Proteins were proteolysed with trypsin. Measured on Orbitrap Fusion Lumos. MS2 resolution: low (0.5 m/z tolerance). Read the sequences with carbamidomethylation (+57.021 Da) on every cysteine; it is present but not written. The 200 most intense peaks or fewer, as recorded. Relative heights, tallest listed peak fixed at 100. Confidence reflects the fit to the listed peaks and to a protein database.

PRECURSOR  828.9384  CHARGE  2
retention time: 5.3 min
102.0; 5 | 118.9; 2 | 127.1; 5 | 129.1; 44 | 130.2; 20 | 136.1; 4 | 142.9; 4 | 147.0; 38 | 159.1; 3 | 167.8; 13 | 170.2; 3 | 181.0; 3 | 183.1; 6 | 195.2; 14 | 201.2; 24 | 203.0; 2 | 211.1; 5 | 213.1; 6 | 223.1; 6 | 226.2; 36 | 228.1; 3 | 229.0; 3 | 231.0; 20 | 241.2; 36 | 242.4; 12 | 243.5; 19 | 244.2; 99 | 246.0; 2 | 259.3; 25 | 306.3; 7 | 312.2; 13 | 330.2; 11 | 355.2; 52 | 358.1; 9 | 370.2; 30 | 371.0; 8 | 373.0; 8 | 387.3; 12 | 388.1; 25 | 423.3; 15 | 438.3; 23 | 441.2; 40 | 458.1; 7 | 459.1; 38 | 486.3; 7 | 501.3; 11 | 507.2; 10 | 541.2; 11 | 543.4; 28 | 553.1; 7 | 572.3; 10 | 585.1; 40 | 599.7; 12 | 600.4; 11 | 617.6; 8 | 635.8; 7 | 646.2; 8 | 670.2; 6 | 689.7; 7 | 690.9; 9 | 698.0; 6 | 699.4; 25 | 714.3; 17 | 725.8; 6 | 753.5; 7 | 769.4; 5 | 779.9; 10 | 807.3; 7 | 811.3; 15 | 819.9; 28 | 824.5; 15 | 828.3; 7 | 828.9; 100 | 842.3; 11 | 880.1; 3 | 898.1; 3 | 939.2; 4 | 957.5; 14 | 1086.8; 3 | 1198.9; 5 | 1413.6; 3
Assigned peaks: 147.0 [y1]; 244.2 [y2]; 501.3 [y4]; 600.4 [y5]; 699.4 [y6]; 957.5 [y8]; 543.4 [y9++]; 599.7 [y10++]; 388.1 [b3]; 459.1 [b4]; 572.3 [b5]; 1413.6 [b12]; 129.1 [y1-H2O]; 226.2 [y2-H2O]; 355.2 [y3-H2O]; 690.9 [y12-H2O++]; 241.2 [b2-H2O]; 370.2 [b3-H2O]; 441.2 [b4-H2O]; 102.0 [a1]; 231.0 [a2]; 811.3 [b7-H2O or y7-NH3]; 819.9 [prec-H2O++]
Candidate sequences: {"EEEAIKEEVVKEPK": 0.99}
PTMs: none
Calculated mass: 1655.8618 Da
Explained intensity: 50%
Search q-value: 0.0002
Precursor neutral mass: 1655.862 Da
Residues whose order the peaks leave open: K11-E12